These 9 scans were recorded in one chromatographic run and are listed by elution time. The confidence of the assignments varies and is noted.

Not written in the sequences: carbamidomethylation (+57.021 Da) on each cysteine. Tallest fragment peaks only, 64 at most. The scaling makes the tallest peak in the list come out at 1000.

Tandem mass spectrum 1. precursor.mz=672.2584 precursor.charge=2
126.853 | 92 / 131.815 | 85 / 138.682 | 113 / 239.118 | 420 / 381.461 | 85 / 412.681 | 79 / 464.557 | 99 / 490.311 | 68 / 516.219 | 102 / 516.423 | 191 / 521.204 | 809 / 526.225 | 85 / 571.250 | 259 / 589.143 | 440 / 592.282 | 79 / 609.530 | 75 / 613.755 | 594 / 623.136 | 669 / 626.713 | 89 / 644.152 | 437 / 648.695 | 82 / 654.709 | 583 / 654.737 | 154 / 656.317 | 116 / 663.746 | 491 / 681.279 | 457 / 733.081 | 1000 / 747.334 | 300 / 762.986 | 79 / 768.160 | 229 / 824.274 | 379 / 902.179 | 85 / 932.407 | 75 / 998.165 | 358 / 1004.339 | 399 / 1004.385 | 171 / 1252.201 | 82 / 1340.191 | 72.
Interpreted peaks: 1004.339 = y(8) | 239.118 = b(2) | 526.225 = b(5) | 663.746 = p-NH3++
Matches: {"THTGENPY(ph)GCK": "90%"}
Bond coverage: 3 of 10; Source protein: Zinc finger protein 799 (ZNF799, Q96GE5); Order taken from the database: T1-H2, G4-E5, N6-K11

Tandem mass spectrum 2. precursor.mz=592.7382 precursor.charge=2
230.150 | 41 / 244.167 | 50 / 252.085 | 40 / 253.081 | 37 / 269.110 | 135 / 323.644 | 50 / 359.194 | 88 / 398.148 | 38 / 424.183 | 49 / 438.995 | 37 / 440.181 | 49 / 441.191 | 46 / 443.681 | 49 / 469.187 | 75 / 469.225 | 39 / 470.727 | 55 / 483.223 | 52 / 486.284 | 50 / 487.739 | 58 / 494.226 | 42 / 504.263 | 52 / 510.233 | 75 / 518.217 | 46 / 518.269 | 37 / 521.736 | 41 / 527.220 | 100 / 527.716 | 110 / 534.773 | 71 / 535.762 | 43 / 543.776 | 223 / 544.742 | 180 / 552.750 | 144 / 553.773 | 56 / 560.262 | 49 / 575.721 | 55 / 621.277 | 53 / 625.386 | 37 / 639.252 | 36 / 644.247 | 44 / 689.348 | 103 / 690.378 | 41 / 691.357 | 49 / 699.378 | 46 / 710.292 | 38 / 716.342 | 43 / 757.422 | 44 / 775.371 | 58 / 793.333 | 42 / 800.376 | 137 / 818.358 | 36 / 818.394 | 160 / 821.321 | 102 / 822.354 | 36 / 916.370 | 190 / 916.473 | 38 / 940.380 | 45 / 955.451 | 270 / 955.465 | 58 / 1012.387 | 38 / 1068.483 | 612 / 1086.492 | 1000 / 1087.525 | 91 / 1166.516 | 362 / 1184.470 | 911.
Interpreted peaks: 916.370 = y(8) | 527.220 = y(9)++ | 269.110 = b(2) | 398.148 = b(3) | 469.187 = b(4) | 230.150 = y(2)-H2O | 359.194 = y(3)-H2O | 689.348 = y(7)-H3PO4 | 818.394 = y(8)-H3PO4 | 955.451 = y(9)-H3PO4 | 518.217 = y(9)-H2O++ | 639.252 = b(6)-H3PO4 | 710.292 = b(7)-H3PO4 | 940.380 = b(9)-H3PO4 | 441.191 = a(4) | 1184.470 = p
Matches: {"MHEAT(ph)SAETK": "55%", "MHEATS(ph)AETK": "25%", "MHEATSAET(ph)K": "20%"}
Source protein: Ubiquitin carboxyl-terminal hydrolase 28 (USP28, Q96RU2)

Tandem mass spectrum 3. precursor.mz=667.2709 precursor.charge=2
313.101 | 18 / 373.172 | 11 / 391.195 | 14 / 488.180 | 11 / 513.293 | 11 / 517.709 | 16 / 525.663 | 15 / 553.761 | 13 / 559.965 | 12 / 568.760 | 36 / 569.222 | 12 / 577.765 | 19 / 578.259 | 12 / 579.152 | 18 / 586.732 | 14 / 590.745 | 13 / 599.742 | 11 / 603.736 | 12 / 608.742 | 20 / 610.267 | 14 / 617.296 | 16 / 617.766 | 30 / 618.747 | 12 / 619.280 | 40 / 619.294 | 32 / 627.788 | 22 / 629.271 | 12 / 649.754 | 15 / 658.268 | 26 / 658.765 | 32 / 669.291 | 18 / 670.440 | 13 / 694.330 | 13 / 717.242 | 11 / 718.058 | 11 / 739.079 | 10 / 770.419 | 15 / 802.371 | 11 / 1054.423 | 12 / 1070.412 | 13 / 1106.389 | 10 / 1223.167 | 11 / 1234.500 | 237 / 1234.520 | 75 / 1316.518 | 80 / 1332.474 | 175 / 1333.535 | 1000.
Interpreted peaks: 391.195 = y(3) | 617.296 = y(5) | 373.172 = b(3) | 717.242 = b(5) | 658.268 = p-H2O++ | 658.765 = p-NH3++ | 1333.535 = p
Matches: {"KEDTY(ph)PEESR": "55%", "KEDT(ph)YPEESR": "35%"}
Source protein: Zinc finger CCCH domain-containing protein 13 (ZC3H13, Q5T200)

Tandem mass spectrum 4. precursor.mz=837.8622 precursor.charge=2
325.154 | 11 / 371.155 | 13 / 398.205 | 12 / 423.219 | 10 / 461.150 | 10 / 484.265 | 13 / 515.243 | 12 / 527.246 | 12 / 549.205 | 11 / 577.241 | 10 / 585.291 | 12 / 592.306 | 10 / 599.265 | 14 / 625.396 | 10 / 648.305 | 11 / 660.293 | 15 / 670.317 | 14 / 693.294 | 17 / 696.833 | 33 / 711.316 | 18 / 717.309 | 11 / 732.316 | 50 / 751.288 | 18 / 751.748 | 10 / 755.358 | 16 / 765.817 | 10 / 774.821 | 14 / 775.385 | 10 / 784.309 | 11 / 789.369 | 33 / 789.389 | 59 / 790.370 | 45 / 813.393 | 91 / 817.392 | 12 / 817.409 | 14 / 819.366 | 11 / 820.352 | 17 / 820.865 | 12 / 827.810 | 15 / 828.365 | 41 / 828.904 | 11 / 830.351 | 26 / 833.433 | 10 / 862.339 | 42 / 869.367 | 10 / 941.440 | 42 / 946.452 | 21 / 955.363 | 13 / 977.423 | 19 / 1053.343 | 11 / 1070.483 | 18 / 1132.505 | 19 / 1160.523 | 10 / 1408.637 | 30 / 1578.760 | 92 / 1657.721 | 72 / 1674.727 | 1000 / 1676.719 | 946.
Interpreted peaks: 813.393 = y(9) | 941.440 = y(10) | 1070.483 = y(11) | 670.317 = y(14)++ | 862.339 = b(8) | 1408.637 = y(15)-H3PO4 | 1674.727 = p
Matches: {"APS(ph)PTAEQPPGGGDSAR": "85%"}
Bond coverage: 4 of 16; Source protein: NGFI-A-binding protein 2 (NAB2, Q15742); Order taken from the database: A1-S3, P4-A6, P9-R17

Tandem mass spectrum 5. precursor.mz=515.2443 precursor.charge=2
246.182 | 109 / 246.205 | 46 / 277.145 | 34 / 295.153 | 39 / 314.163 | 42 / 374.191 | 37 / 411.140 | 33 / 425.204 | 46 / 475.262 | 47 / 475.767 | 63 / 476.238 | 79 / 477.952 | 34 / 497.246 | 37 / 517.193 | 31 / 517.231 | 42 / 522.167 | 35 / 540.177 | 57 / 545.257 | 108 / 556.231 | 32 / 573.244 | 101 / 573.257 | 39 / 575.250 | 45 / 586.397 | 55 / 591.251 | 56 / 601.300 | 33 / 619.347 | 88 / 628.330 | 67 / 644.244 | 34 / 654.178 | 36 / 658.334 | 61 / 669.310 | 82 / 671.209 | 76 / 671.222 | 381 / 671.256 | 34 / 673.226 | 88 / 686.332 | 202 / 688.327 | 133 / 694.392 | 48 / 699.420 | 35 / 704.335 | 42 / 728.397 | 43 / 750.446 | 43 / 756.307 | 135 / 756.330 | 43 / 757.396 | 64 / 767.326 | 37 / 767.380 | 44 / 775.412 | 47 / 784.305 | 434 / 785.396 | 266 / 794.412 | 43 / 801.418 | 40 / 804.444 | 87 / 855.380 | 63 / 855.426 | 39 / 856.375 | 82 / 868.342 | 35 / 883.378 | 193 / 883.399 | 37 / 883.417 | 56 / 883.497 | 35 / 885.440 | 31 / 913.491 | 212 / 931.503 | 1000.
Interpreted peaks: 246.182 = y(2) | 619.347 = y(5) | 411.140 = b(3) | 540.177 = b(4) | 671.222 = b(5) | 784.305 = b(6) | 883.378 = b(7) | 775.412 = y(7)-H3PO4 | 855.380 = y(7)-H2O | 522.167 = b(4)-H2O | 573.244 = b(5)-H3PO4 | 686.332 = b(6)-H3PO4 | 785.396 = b(7)-H3PO4 | 756.307 = a(6)
Matches: {"RS(ph)SEMLVK": "60%", "RSS(ph)EMLVK": "35%"}
Source protein: Kinesin light chain 2 (KLC2, Q9H0B6)

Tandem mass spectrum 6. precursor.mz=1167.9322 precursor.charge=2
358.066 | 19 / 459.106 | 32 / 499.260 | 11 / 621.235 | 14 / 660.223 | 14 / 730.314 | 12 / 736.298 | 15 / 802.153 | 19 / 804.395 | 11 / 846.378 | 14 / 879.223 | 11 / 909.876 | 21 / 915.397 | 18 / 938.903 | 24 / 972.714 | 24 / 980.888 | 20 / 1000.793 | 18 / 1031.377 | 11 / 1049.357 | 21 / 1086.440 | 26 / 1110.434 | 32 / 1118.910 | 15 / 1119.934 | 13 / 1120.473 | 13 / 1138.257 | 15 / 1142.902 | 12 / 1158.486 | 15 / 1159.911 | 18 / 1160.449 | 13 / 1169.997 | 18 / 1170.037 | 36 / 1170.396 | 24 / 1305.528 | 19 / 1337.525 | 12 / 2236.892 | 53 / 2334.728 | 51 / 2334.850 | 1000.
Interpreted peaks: 1031.377 = y(9) | 499.260 = b(5) | 915.397 = b(9) | 980.888 = b(18)-H3PO4++ | 2334.850 = p
Matches: {"RSGPTDDGEEEMEEDT(ph)VTNGS": "20%", "RSGPTDDGEEEMEEDTVT(ph)NGS": "20%", "RS(ph)GPTDDGEEEMEEDTVTNGS": "10%", "RSGPTDDGEEEMEEDTVTNGS(ph)": "5%"}

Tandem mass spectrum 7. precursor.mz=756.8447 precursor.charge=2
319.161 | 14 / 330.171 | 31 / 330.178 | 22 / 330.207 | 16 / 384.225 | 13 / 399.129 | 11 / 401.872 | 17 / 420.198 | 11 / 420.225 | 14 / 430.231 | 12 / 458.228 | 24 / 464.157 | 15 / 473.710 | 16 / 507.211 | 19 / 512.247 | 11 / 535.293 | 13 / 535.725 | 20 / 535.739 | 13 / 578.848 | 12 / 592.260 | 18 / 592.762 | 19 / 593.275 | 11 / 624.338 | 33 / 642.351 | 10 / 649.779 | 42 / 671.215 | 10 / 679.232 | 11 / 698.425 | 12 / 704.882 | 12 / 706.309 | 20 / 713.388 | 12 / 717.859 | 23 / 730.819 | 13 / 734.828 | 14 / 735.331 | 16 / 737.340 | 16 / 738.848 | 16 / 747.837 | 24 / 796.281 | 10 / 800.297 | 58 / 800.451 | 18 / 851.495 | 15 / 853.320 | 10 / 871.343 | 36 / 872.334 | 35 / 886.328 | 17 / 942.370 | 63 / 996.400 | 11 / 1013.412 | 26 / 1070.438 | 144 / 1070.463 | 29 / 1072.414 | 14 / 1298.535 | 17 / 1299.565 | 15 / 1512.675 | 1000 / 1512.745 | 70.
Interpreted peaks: 319.161 = y(3) | 800.297 = y(6) | 871.343 = y(7) | 942.370 = y(8) | 1013.412 = y(9) | 507.211 = y(9)++ | 1070.438 = y(10) | 535.725 = y(10)++ | 592.260 = y(11)++ | 1298.535 = y(12) | 649.779 = y(12)++ | 706.309 = y(13)++ | 330.171 = b(3) | 642.351 = b(7) | 713.388 = b(8) | 853.320 = y(7)-H2O | 996.400 = y(9)-NH3 | 624.338 = b(7)-H2O | 747.837 = p-H2O++ | 1512.675 = p | 592.762 = y(11)++ 13C
Matches: {"TIDLGAAAHY(ph)TGDK": "99%"}
Bond coverage: 9 of 13; Source protein: Clathrin interactor 1 (CLINT1, Q14677); Order taken from the database: H9-T11, G12-K14

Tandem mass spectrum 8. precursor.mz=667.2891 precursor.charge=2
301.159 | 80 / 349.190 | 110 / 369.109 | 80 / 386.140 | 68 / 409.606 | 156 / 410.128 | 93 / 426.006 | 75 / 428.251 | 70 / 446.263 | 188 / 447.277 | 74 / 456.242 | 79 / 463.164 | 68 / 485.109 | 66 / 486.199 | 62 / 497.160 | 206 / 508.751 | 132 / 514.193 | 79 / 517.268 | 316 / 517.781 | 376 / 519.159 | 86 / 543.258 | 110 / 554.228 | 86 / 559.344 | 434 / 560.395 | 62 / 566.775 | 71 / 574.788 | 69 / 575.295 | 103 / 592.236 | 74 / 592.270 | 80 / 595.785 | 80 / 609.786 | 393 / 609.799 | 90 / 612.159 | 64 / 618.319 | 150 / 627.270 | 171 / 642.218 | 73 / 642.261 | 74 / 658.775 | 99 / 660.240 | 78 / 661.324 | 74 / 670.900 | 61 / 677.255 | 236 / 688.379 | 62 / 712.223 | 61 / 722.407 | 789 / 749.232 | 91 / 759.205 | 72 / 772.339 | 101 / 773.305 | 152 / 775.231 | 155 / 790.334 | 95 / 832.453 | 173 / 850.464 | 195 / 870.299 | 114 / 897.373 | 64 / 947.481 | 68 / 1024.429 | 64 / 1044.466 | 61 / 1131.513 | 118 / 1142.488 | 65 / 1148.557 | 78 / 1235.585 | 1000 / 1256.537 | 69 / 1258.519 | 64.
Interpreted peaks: 446.263 = y(4) | 559.344 = y(5) | 722.407 = y(6) | 850.464 = y(7) | 1131.513 = y(9) | 612.159 = b(5) | 775.231 = b(6) | 428.251 = y(4)-H2O | 832.453 = y(7)-H2O | 947.481 = y(8)-NH3 | 517.268 = y(9)-H3PO4++ | 1148.557 = y(10)-H3PO4 | 574.788 = y(10)-H3PO4++ | 514.193 = b(5)-H3PO4 | 677.255 = b(6)-H3PO4 | 790.334 = b(7)-H3PO4 | 870.299 = b(7)-H2O | 658.775 = p-NH3++
Matches: {"SDS(ph)NQYIGELK": "95%"}
Bond coverage: 5 of 10; Source protein: Ecotropic viral integration site 5 protein homolog (EVI5, O60447); Order taken from the database: S1-D2, S3-N4, G8-K11

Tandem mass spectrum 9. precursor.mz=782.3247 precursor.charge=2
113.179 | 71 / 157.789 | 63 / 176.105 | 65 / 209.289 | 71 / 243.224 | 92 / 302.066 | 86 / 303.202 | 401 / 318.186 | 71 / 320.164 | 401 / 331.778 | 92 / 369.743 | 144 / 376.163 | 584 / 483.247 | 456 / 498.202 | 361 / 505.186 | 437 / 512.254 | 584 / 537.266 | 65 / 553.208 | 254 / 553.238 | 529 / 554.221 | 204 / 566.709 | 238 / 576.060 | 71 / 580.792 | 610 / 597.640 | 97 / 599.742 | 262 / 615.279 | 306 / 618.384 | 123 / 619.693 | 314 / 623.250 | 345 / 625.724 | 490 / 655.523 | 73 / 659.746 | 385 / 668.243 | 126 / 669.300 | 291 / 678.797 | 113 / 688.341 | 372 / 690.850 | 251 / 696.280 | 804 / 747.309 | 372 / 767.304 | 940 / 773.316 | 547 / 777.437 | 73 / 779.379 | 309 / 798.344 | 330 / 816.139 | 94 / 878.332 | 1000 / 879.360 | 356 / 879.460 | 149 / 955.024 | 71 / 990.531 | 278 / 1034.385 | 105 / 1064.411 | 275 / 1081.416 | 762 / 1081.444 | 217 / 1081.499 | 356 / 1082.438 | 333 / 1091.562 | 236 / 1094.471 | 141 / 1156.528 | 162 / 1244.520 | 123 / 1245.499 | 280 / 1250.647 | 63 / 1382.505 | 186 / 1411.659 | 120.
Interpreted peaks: 553.208 = y(3) | 668.243 = y(4) | 767.304 = y(5) | 1081.416 = y(8) | 696.280 = y(10)++ | 320.164 = b(3) | 669.300 = b(6) | 878.332 = y(6)-NH3 | 1064.411 = y(8)-NH3 | 773.316 = p-H2O++
Matches: {"ATFYGEQVDYY(ph)K": "50%", "ATFYGEQVDY(ph)YK": "45%"}
Source protein: Ras GTPase-activating-like protein IQGAP1 (IQGAP1, P46940)

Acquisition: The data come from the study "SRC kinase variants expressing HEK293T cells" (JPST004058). Species sampled: Homo sapiens. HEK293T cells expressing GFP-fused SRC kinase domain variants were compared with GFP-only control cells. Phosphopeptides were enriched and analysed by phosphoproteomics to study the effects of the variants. Protease for the digest: trypsin.